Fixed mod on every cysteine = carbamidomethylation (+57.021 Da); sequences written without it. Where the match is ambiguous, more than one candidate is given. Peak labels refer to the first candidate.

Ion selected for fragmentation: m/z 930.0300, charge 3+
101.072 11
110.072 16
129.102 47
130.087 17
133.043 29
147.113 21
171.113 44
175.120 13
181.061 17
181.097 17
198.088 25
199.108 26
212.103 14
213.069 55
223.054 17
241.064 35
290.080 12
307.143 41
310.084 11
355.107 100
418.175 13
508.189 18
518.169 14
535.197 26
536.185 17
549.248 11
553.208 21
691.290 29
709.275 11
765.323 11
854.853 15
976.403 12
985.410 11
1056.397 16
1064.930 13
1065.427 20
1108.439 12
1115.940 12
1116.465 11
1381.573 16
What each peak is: y1 +K = 147.113, y2 +C = 307.143, y4 +NQ = 549.248, y5 +C = 709.275, y10 = 1381.573, y10²⁺ = 691.290, y1-H2O = 129.102, y1-NH3 = 130.087, y3-NH3 = 418.175, immonium Q = 101.072, immonium C(cam) = 133.043
Putative peptide: (+42.01)-CPNPTCENMNFSWRNECNQCK 90%
Error: -1.2 ppm; Backbone bonds with an ion: 5 of 20; Protein match: RNA-binding protein FUS (FUS, P35637); Protein's organism: Homo sapiens; Precursor neutral mass: 2787.068 Da; Residues whose order the peaks leave open: C1-F11, S12-E16, N18-Q19

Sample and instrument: The sample is from Homo sapiens. Conditions of this sample: material: peripheral blood mononuclear cells; treatment: inflammatory stimulation; extract: nuclear proteins; method: Q Exactive LC-MS/MS. Digest: trypsin. Precursors were fragmented using HCD.